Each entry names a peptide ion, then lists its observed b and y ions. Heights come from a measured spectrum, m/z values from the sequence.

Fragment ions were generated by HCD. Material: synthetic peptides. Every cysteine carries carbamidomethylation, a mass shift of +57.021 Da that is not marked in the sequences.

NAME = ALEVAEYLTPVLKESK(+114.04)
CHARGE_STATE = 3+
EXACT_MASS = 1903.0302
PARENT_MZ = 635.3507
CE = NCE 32
x=185.128 RelativeIntensity=34 ann=b2
x=314.171 RelativeIntensity=18 ann=b3
x=413.239 RelativeIntensity=5 ann=b4
x=457.769 RelativeIntensity=35 ann=y7^2
x=477.230 RelativeIntensity=5 ann=y3
x=484.277 RelativeIntensity=3 ann=b5
x=508.293 RelativeIntensity=7 ann=y8^2
x=605.325 RelativeIntensity=14 ann=y4
x=613.319 RelativeIntensity=6 ann=b6
x=646.366 RelativeIntensity=1 ann=y10^2
x=718.409 RelativeIntensity=24 ann=y5
x=776.383 RelativeIntensity=9 ann=b7
x=817.478 RelativeIntensity=9 ann=y6
x=889.467 RelativeIntensity=2 ann=b8
x=914.531 RelativeIntensity=100 ann=y7
x=1015.578 RelativeIntensity=38 ann=y8
x=1128.662 RelativeIntensity=15 ann=y9
x=1291.726 RelativeIntensity=8 ann=y10
x=1420.768 RelativeIntensity=2 ann=y11
x=1491.805 RelativeIntensity=2 ann=y12

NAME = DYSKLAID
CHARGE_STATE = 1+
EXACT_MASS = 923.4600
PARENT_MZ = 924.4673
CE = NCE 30
x=279.098 RelativeIntensity=18 ann=b2
x=366.130 RelativeIntensity=25 ann=b3
x=494.225 RelativeIntensity=32 ann=b4
x=607.309 RelativeIntensity=85 ann=b5
x=678.346 RelativeIntensity=100 ann=b6
x=791.430 RelativeIntensity=32 ann=b7

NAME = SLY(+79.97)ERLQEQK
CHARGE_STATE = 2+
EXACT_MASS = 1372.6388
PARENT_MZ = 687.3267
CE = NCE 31
x=147.113 RelativeIntensity=35 ann=y1
x=201.123 RelativeIntensity=31 ann=b2
x=275.171 RelativeIntensity=34 ann=y2
x=404.214 RelativeIntensity=13 ann=y3
x=444.153 RelativeIntensity=26 ann=b3
x=465.754 RelativeIntensity=3 ann=y7^2
x=485.723 RelativeIntensity=7 ann=b7^2
x=532.273 RelativeIntensity=7 ann=y4
x=550.245 RelativeIntensity=16 ann=b8^2
x=573.196 RelativeIntensity=6 ann=b4
x=587.269 RelativeIntensity=47 ann=y8^2
x=614.274 RelativeIntensity=7 ann=b9^2
x=643.811 RelativeIntensity=17 ann=y9^2
x=645.357 RelativeIntensity=11 ann=y5
x=729.297 RelativeIntensity=16 ann=b5
x=801.458 RelativeIntensity=16 ann=y6
x=842.381 RelativeIntensity=18 ann=b6
x=930.500 RelativeIntensity=24 ann=y7
x=970.439 RelativeIntensity=51 ann=b7
x=1099.482 RelativeIntensity=100 ann=b8
x=1173.530 RelativeIntensity=44 ann=y8
x=1227.541 RelativeIntensity=53 ann=b9

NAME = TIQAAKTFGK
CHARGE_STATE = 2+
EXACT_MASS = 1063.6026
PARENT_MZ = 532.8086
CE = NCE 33
x=147.113 RelativeIntensity=40 ann=y1
x=204.134 RelativeIntensity=28 ann=y2
x=215.139 RelativeIntensity=49 ann=b2
x=326.195 RelativeIntensity=2 ann=y6^2
x=343.198 RelativeIntensity=22 ann=b3
x=351.203 RelativeIntensity=25 ann=y3
x=414.235 RelativeIntensity=6 ann=b4
x=425.743 RelativeIntensity=26 ann=y8^2
x=452.250 RelativeIntensity=46 ann=y4
x=482.285 RelativeIntensity=18 ann=y9^2
x=485.272 RelativeIntensity=2 ann=b5
x=580.345 RelativeIntensity=26 ann=y5
x=651.382 RelativeIntensity=53 ann=y6
x=714.414 RelativeIntensity=3 ann=b7
x=722.420 RelativeIntensity=94 ann=y7
x=850.478 RelativeIntensity=100 ann=y8
x=963.562 RelativeIntensity=2 ann=y9

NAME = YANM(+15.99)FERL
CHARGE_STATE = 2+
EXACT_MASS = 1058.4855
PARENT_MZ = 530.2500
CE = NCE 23
x=132.102 RelativeIntensity=1 ann=y1
x=235.108 RelativeIntensity=57 ann=b2
x=288.203 RelativeIntensity=19 ann=y2
x=349.151 RelativeIntensity=17 ann=b3
x=356.178 RelativeIntensity=3 ann=y5^2
x=413.200 RelativeIntensity=80 ann=y6^2
x=417.246 RelativeIntensity=19 ann=y3
x=448.718 RelativeIntensity=21 ann=y7^2
x=464.703 RelativeIntensity=27 ann=b7^2
x=496.186 RelativeIntensity=14 ann=b4
x=564.314 RelativeIntensity=44 ann=y4
x=643.254 RelativeIntensity=4 ann=b5
x=711.349 RelativeIntensity=24 ann=y5
x=772.297 RelativeIntensity=5 ann=b6
x=825.392 RelativeIntensity=100 ann=y6
x=896.429 RelativeIntensity=35 ann=y7
x=928.398 RelativeIntensity=1 ann=b7

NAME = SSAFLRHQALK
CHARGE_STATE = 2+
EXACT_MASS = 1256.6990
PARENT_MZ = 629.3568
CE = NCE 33
x=147.113 RelativeIntensity=42 ann=y1
x=175.071 RelativeIntensity=7 ann=b2
x=246.108 RelativeIntensity=7 ann=b3
x=260.197 RelativeIntensity=23 ann=y2
x=331.234 RelativeIntensity=14 ann=y3
x=393.177 RelativeIntensity=5 ann=b4
x=400.214 RelativeIntensity=5 ann=b7^2
x=459.293 RelativeIntensity=4 ann=y4
x=464.243 RelativeIntensity=43 ann=b8^2
x=499.762 RelativeIntensity=100 ann=b9^2
x=506.806 RelativeIntensity=10 ann=y8^2
x=542.325 RelativeIntensity=20 ann=y9^2
x=556.304 RelativeIntensity=32 ann=b10^2
x=585.841 RelativeIntensity=8 ann=y10^2
x=596.352 RelativeIntensity=6 ann=y5
x=662.362 RelativeIntensity=15 ann=b6
x=752.453 RelativeIntensity=7 ann=y6
x=799.421 RelativeIntensity=21 ann=b7
x=865.537 RelativeIntensity=11 ann=y7
x=927.480 RelativeIntensity=14 ann=b8
x=998.517 RelativeIntensity=22 ann=b9
x=1012.605 RelativeIntensity=10 ann=y8
x=1083.642 RelativeIntensity=13 ann=y9
x=1111.601 RelativeIntensity=18 ann=b10

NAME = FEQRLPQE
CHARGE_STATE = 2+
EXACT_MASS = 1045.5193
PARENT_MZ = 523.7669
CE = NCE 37
x=148.060 RelativeIntensity=19 ann=y1
x=276.119 RelativeIntensity=11 ann=y2
x=277.118 RelativeIntensity=24 ann=b2
x=281.143 RelativeIntensity=10 ann=b4^2
x=337.685 RelativeIntensity=4 ann=b5^2
x=373.172 RelativeIntensity=43 ann=y3
x=386.211 RelativeIntensity=8 ann=b6^2
x=405.177 RelativeIntensity=4 ann=b3
x=450.233 RelativeIntensity=3 ann=y7^2
x=486.256 RelativeIntensity=6 ann=y4
x=561.278 RelativeIntensity=98 ann=b4
x=642.357 RelativeIntensity=28 ann=y5
x=674.362 RelativeIntensity=52 ann=b5
x=770.416 RelativeIntensity=100 ann=y6
x=771.415 RelativeIntensity=33 ann=b6
x=899.473 RelativeIntensity=61 ann=b7

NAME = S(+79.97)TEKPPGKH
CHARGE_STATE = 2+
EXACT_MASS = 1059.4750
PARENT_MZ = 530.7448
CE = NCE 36
x=156.077 RelativeIntensity=100 ann=y1
x=284.172 RelativeIntensity=3 ann=y2
x=332.200 RelativeIntensity=4 ann=y6^2
x=341.193 RelativeIntensity=3 ann=y3
x=438.246 RelativeIntensity=14 ann=y4
x=535.299 RelativeIntensity=90 ann=y5
x=663.394 RelativeIntensity=17 ann=y6
x=792.436 RelativeIntensity=4 ann=y7

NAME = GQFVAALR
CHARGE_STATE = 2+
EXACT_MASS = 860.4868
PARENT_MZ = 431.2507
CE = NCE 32
x=175.119 RelativeIntensity=55 ann=y1
x=186.087 RelativeIntensity=60 ann=b2
x=288.203 RelativeIntensity=23 ann=y2
x=333.156 RelativeIntensity=9 ann=b3
x=359.240 RelativeIntensity=14 ann=y3
x=430.277 RelativeIntensity=75 ann=y4
x=529.346 RelativeIntensity=57 ann=y5
x=676.414 RelativeIntensity=100 ann=y6

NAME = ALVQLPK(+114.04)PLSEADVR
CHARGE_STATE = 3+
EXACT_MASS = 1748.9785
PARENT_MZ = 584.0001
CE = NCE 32
x=175.119 RelativeIntensity=7 ann=y1
x=185.128 RelativeIntensity=38 ann=b2
x=274.187 RelativeIntensity=54 ann=y2
x=284.197 RelativeIntensity=11 ann=b3
x=389.214 RelativeIntensity=3 ann=y3
x=412.255 RelativeIntensity=12 ann=b4
x=443.735 RelativeIntensity=8 ann=y8^2
x=460.251 RelativeIntensity=9 ann=y4
x=525.340 RelativeIntensity=10 ann=b5
x=564.804 RelativeIntensity=7 ann=y9^2
x=589.294 RelativeIntensity=10 ann=y5
x=613.330 RelativeIntensity=89 ann=y10^2
x=669.872 RelativeIntensity=18 ann=y11^2
x=676.326 RelativeIntensity=39 ann=y6
x=783.436 RelativeIntensity=2 ann=y13^2
x=789.410 RelativeIntensity=13 ann=y7
x=864.530 RelativeIntensity=2 ann=b7
x=886.463 RelativeIntensity=100 ann=y8
x=1128.601 RelativeIntensity=4 ann=y9
x=1225.654 RelativeIntensity=22 ann=y10
x=1338.738 RelativeIntensity=3 ann=y11

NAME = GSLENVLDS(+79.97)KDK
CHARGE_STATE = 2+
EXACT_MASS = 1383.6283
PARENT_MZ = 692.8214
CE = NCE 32
x=145.061 RelativeIntensity=24 ann=b2
x=147.113 RelativeIntensity=100 ann=y1
x=258.145 RelativeIntensity=49 ann=b3
x=262.140 RelativeIntensity=71 ann=y2
x=387.187 RelativeIntensity=49 ann=b4
x=390.235 RelativeIntensity=32 ann=y3
x=501.230 RelativeIntensity=32 ann=b5
x=557.233 RelativeIntensity=40 ann=y4
x=600.299 RelativeIntensity=63 ann=b6
x=672.260 RelativeIntensity=26 ann=y5
x=785.344 RelativeIntensity=90 ann=y6
x=884.412 RelativeIntensity=80 ann=y7
x=998.455 RelativeIntensity=89 ann=y8

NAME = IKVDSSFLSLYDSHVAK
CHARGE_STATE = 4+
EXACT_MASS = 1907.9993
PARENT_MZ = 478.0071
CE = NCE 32
x=147.113 RelativeIntensity=11 ann=y1
x=218.150 RelativeIntensity=12 ann=y2
x=242.186 RelativeIntensity=5 ann=b2
x=271.158 RelativeIntensity=6 ann=y5^2
x=317.218 RelativeIntensity=9 ann=y3
x=328.672 RelativeIntensity=1 ann=y6^2
x=341.255 RelativeIntensity=2 ann=b3
x=410.203 RelativeIntensity=39 ann=y7^2
x=454.277 RelativeIntensity=7 ann=y4
x=456.282 RelativeIntensity=4 ann=b4
x=466.745 RelativeIntensity=18 ann=y8^2
x=489.269 RelativeIntensity=1 ann=b9^2
x=510.261 RelativeIntensity=22 ann=y9^2
x=541.309 RelativeIntensity=30 ann=y5
x=543.314 RelativeIntensity=4 ann=b5
x=566.803 RelativeIntensity=5 ann=y10^2
x=630.346 RelativeIntensity=21 ann=b6
x=656.336 RelativeIntensity=58 ann=y6
x=777.414 RelativeIntensity=40 ann=b7
x=819.400 RelativeIntensity=100 ann=y7
x=890.498 RelativeIntensity=3 ann=b8
x=932.484 RelativeIntensity=11 ann=y8
x=1019.516 RelativeIntensity=13 ann=y9

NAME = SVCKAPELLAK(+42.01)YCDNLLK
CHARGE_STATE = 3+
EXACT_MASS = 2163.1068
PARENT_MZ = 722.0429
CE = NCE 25
x=147.113 RelativeIntensity=14 ann=y1
x=187.108 RelativeIntensity=9 ann=b2
x=260.197 RelativeIntensity=11 ann=y2
x=347.138 RelativeIntensity=3 ann=b3
x=373.281 RelativeIntensity=2 ann=y3
x=443.229 RelativeIntensity=20 ann=b8^2
x=463.226 RelativeIntensity=14 ann=y7^2
x=487.324 RelativeIntensity=6 ann=y4
x=499.771 RelativeIntensity=18 ann=b9^2
x=535.289 RelativeIntensity=11 ann=b10^2
x=546.270 RelativeIntensity=9 ann=b5
x=548.279 RelativeIntensity=25 ann=y8^2
x=583.797 RelativeIntensity=24 ann=y9^2
x=602.351 RelativeIntensity=13 ann=y5
x=620.342 RelativeIntensity=22 ann=b11^2
x=640.339 RelativeIntensity=16 ann=y10^2
x=701.874 RelativeIntensity=3 ann=b12^2
x=762.381 RelativeIntensity=44 ann=y6
x=772.366 RelativeIntensity=13 ann=b7
x=809.929 RelativeIntensity=5 ann=y13^2
x=885.450 RelativeIntensity=43 ann=b8
x=909.495 RelativeIntensity=5 ann=y15^2
x=925.445 RelativeIntensity=100 ann=y7
x=952.966 RelativeIntensity=16 ann=b16^2
x=989.510 RelativeIntensity=22 ann=y16^2
x=998.534 RelativeIntensity=23 ann=b9
x=1009.508 RelativeIntensity=7 ann=b17^2
x=1069.571 RelativeIntensity=19 ann=b10
x=1095.550 RelativeIntensity=47 ann=y8
x=1166.587 RelativeIntensity=50 ann=y9
x=1239.677 RelativeIntensity=8 ann=b11
x=1279.672 RelativeIntensity=7 ann=y10